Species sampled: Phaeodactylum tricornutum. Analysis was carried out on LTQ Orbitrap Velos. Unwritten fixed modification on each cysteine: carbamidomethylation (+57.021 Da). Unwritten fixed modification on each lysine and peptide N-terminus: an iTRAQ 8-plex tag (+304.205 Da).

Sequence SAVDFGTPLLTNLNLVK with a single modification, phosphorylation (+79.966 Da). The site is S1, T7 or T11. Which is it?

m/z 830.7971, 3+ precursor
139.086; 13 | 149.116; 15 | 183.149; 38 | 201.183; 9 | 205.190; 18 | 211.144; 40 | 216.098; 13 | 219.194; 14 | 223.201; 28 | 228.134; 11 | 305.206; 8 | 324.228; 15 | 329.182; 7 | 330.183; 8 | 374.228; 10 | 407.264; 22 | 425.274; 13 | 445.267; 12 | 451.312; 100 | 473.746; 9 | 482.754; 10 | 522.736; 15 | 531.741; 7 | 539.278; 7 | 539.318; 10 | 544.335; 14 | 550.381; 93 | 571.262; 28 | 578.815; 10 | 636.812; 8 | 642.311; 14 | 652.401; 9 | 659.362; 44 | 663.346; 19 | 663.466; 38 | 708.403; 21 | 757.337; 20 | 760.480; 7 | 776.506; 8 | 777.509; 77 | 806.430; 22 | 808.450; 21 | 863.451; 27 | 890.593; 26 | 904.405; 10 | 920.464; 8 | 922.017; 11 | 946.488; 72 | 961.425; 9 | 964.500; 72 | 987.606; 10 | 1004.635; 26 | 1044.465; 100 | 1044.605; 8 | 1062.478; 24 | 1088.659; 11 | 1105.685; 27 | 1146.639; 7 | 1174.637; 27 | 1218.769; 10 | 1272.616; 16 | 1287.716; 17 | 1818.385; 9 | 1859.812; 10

The modification resides on S1; written in full, S(ph)AVDFGTPLLTNLNLVK. Ion(s) b3 at 642.311, b4 at 757.337 and b5 at 904.405: match for S1, no match for T7. Evidence: b4 at 757.337, b7 at 1062.478 and y7 at 1105.685. Fits S1. Does not fit T11.

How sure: 0.99
Peak assignments: internal PL-CO = 183.149 | internal PL = 211.144 | internal TN = 216.098 | internal NL = 228.134 | intact tag = 305.206 | internal PLL = 324.228 | internal LTN = 329.182 | internal TPLL = 425.274 | b2-H3PO4 = 445.267 | y1 = 451.312 | internal PLLTN = 539.318 | b3-H3PO4 = 544.335 | y2 = 550.381 | b3 = 642.311 | internal PLLTNL = 652.401 | b4-H3PO4 = 659.362 | y3 = 663.466 | b4 = 757.337 | y4-NH3 = 760.480 | y4 = 777.509 | b5-H3PO4 = 806.430 | b6-H3PO4 = 863.451 | y5 = 890.593 | b5 = 904.405 | b6 = 961.425 | b7-H3PO4 = 964.500 | y6-NH3 = 987.606 | y6 = 1004.635 | b7-H2O = 1044.465 | b7 = 1062.478 | y7-NH3 = 1088.659 | y7 = 1105.685 | b9-H3PO4 = 1174.637 | y8 = 1218.769 | b9 = 1272.616 | b10-H3PO4 = 1287.716